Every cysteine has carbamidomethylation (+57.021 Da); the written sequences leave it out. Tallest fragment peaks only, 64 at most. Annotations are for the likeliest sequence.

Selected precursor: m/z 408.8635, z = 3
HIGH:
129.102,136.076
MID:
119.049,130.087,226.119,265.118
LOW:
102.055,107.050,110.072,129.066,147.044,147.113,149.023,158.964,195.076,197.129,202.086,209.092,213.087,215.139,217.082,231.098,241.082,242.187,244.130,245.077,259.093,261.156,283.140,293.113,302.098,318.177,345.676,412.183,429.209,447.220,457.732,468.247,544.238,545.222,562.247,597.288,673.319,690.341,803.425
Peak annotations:
147.113  y1
261.156  y2
318.177  y3
447.220  y4
562.247  y5
690.341  y6
345.676  y6 2+
803.425  y7
293.113  b2
129.102  y1-H2O
130.087  y1-NH3
244.130  y2-NH3
429.209  y4-H2O
544.238  y5-H2O
545.222  y5-NH3
673.319  y6-NH3
457.732  y8-H2O 2+
265.118  a2
217.082  internal DE-CO
231.098  internal EE-CO
241.082  internal EE-H2O
242.187  internal LK
245.077  internal DE
259.093  internal EE
302.098  internal DEG
102.055  imm. E
136.076  imm. Y
Candidate: YEELKDEGNK (confidence 99%)
Modifications: none | Elemental formula: C52H81N13O21 | Mass error: +1.4 ppm | Share of listed intensity explained: 79% | Bond coverage: 8 of 9

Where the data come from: The digesting enzyme was trypsin. Instrument used: Q Exactive.